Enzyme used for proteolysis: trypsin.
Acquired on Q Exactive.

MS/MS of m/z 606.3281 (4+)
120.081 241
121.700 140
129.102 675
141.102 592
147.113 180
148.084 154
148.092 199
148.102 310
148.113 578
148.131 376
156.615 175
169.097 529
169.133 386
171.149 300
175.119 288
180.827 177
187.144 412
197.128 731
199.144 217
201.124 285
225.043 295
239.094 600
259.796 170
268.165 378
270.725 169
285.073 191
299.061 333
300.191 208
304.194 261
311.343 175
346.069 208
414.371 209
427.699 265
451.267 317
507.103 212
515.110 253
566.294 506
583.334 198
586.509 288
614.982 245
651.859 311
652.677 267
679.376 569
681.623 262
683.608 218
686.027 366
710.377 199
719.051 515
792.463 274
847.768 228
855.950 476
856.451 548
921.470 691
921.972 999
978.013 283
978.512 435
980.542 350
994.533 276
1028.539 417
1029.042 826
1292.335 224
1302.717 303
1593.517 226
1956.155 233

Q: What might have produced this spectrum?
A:
1. APVVTIMGHVDHGKTSLLDYIR | 99%

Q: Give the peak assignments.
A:
921.97 y16 2+ M+1
1029.04 y18 2+ M+1
921.47 y16 2+
141.10 a2
679.38 y5
856.45 y15 2+ M+1
169.10 b2
719.05 y19 3+
566.29 y4
855.95 y15 2+
978.51 y17 2+ M+1
1028.54 y18 2+
268.17 b3
686.03 y18 3+
980.54 y8
451.27 y3
651.86 y11 2+
1302.72 y11
175.12 y1
978.01 y17 2+
792.46 y6
300.19 int VVT
583.33 y10 2+

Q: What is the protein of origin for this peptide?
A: Translation initiation factor IF-2 (infB, P0A706), residues 391 to 412.

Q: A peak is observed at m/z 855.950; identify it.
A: Ion y15 2+ is the peak at m/z 855.950: the last 15 residues (GHVDHGKTSLLDYIR), charge 2+.